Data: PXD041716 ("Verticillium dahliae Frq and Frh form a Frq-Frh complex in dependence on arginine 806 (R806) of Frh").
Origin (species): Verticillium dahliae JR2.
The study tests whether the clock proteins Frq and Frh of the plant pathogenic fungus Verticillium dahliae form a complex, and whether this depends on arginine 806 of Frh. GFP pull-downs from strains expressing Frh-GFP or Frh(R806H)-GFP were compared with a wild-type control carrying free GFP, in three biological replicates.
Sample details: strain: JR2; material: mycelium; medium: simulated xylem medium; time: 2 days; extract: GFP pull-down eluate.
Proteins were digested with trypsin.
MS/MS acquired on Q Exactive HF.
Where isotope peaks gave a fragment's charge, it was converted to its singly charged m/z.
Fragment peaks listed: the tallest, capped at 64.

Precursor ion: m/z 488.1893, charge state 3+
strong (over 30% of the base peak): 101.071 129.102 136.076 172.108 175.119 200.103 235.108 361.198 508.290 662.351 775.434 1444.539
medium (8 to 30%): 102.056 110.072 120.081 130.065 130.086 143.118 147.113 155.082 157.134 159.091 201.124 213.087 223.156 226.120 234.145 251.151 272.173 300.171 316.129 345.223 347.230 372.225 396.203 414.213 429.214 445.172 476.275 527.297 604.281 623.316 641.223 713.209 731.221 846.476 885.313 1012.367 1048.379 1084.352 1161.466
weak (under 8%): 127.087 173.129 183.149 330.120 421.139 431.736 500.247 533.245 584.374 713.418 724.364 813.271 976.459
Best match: EGDLYDQAGDWR with a calcium ion in place of two protons (+37.947 Da) (unlocalised)
Conf.: 0.90
Fragment assignments:
101.071	Imm-Q
102.056	a1
136.076	Imm-Y
159.091	Imm-W
175.119	y1
361.198	y2
445.172	y11³⁺
533.245	y4
604.281	y5
713.209	b6-H2O
731.221	b6
885.313	y7
1048.379	y8
1084.352	b10-H2O
1161.466	y9